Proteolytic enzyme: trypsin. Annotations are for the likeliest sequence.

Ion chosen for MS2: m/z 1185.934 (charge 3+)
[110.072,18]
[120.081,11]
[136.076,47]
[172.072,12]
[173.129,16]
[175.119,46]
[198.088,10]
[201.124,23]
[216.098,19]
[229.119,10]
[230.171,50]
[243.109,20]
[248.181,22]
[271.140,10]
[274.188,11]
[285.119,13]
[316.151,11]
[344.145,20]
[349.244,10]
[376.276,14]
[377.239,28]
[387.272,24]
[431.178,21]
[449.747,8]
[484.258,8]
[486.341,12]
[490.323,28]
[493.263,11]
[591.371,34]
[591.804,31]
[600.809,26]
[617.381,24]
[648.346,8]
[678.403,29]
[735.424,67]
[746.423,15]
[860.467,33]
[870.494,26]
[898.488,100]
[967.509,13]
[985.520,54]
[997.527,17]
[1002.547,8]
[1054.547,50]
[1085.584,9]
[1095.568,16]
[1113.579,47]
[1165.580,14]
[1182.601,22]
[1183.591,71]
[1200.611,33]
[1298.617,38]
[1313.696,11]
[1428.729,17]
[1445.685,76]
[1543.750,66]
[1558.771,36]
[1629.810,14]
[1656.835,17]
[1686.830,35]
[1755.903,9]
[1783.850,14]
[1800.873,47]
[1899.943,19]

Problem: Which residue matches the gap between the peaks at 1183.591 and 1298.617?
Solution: The two peaks differ by 115.026; this matches aspartate (D), residue mass 115.027.

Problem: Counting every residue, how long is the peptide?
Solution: 30 residues.

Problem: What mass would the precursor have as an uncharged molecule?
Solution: 3554.780 Da, i.e. (m/z − 1.00728) × 3.

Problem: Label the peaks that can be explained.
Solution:
110.072,imm H
120.081,imm F
136.076,imm Y
172.072,int. NG
173.129,int. SL-28
175.119,y1
198.088,int. SQ-18
201.124,int. SL
216.098,int. SQ
229.119,int. LD
230.171,tag ion
243.109,int. NGA
271.140,int. VNG
274.188,y2
316.151,int. SLD
344.145,int. LDD
349.244,a1
377.239,b1
387.272,y3
431.178,int. SLDD
486.341,y4
490.323,b2
591.371,b3
617.381,y5
678.403,b4
735.424,b5
746.423,y6
860.467,y7
870.494,a6
898.488,b6
967.509,b7-18
985.520,b7
997.527,y8
1054.547,y9
1085.584,a8
1095.568,b8-18
1113.579,b8
1165.580,y10-18
1182.601,b9-18
1183.591,y10
1200.611,b9
1298.617,y11
1313.696,b10
1428.729,b11
1445.685,y12
1543.750,b12
1558.771,y13
1629.810,y14
1656.835,b13
1686.830,y15
1755.903,b14
1783.850,y16-17
1800.873,y16
1899.943,y17

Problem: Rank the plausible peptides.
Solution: [TMT6plex]-FLTSGYSQSLDDLVNGAIFDEGHNEMVLVR, 0.99

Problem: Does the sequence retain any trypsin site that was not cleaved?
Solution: It has none.

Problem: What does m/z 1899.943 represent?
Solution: It is y17 at m/z 1899.943: the last 17 residues (VNGAIFDEGHNEMVLVR), charge 1+.

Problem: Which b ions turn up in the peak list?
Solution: b1, b2, b3, b4, b5, b6, b7, b8, b9, b10, b11, b12, b13 and b14.